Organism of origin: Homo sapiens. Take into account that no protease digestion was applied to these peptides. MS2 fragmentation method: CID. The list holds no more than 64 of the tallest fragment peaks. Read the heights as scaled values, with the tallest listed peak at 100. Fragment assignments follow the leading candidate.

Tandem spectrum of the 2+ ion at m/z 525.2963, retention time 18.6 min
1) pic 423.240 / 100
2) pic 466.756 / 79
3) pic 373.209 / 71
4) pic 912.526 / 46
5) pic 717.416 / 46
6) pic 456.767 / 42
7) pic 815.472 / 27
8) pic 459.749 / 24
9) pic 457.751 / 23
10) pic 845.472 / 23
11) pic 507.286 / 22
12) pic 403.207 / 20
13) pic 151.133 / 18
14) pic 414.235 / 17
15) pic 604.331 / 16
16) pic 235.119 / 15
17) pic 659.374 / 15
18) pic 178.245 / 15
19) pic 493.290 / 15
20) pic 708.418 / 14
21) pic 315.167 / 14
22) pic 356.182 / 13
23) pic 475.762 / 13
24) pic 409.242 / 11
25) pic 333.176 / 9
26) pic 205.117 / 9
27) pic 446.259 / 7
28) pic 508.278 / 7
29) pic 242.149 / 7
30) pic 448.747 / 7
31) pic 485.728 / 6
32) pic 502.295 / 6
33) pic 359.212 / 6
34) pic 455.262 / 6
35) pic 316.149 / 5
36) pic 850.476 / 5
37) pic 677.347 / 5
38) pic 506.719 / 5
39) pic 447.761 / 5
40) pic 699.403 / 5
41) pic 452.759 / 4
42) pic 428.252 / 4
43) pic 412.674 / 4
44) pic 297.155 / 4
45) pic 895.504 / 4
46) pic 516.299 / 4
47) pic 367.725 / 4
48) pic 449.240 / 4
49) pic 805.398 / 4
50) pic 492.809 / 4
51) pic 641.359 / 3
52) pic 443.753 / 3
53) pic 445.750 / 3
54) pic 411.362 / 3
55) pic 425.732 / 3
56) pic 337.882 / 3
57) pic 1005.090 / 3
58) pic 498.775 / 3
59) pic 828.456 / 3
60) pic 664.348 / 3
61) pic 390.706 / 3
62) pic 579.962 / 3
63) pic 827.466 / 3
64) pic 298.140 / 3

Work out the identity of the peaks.
205.12 -> y2; 333.18 -> y3; 446.26 -> y4; 659.37 -> y7; 815.47 -> y8; 912.53 -> y9; 456.77 -> y9^2; 235.12 -> b2; 604.33 -> b6; 717.42 -> b7; 359.21 -> b7^2; 845.47 -> b8; 423.24 -> b8^2; 466.76 -> b9^2; 315.17 -> y3-H2O; 316.15 -> y3-NH3; 428.25 -> y4-H2O; 641.36 -> y7-H2O; 895.50 -> y9-NH3; 447.76 -> y9-H2O^2; 373.21 -> b3-H2O; 699.40 -> b7-H2O; 827.47 -> b8-H2O; 414.24 -> b8-H2O^2; 457.75 -> b9-H2O^2; 242.15 -> internal IQ

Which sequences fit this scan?
HPRGGVIQSV, 0.99

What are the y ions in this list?
y2, y3, y4, y7, y8 and y9.

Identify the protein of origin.
Protein ARK2N (ARK2N, Q96B23), residues 345 to 354.